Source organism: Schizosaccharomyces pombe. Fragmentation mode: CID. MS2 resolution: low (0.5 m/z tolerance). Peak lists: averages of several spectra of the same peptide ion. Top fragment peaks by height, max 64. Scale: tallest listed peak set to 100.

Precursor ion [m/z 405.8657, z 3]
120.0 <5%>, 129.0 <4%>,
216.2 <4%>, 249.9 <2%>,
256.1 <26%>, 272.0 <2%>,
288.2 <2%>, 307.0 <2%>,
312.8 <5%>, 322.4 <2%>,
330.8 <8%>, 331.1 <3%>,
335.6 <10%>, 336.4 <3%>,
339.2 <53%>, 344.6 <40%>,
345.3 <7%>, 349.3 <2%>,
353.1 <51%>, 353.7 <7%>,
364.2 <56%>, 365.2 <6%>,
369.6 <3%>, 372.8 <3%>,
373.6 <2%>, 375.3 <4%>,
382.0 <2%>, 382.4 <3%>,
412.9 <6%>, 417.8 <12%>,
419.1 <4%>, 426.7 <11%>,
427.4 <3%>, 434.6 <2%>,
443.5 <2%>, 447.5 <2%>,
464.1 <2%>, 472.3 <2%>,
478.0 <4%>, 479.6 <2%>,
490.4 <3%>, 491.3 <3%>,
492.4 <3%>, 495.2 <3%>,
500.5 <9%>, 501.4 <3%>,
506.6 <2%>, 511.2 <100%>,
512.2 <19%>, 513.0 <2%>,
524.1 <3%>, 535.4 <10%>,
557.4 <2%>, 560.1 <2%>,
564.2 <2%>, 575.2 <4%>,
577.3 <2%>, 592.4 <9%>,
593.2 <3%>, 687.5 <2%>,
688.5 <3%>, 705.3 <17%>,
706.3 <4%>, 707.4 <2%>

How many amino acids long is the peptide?
A total of 10 residues.

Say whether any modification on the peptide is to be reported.
Yes, the peptide is modified: carbamidomethylation on C9.

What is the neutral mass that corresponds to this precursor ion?
Multiplying (m/z − 1.00728) by 3 gives a neutral mass of 1214.575 Da.

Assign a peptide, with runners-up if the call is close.
SKFDNLFGC(+57.02)K
Confidence: high

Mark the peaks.
216.2 -> b2, 256.1 -> y4++, 312.8 -> y5++, 344.6 -> b6-H2O++ or b6-NH3++, 353.1 -> b6++, 364.2 -> y3, 365.2 -> y3 isotope, 417.8 -> b7-H2O++, 426.7 -> b7++, 500.5 -> y8++, 511.2 -> y4, 512.2 -> y4 isotope, 535.4 -> b9++, 592.4 -> b5, 705.3 -> b6, 706.3 -> b6 isotope

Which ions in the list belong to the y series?
y3, y4, y5 and y8.

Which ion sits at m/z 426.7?
m/z: 426.7 | Ion: b7++ | Description: the first 7 residues (SKFDNLF), charge 2+

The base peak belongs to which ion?
The peak at m/z 511.2 is y4: the last 4 residues (FGCK), charge 1+.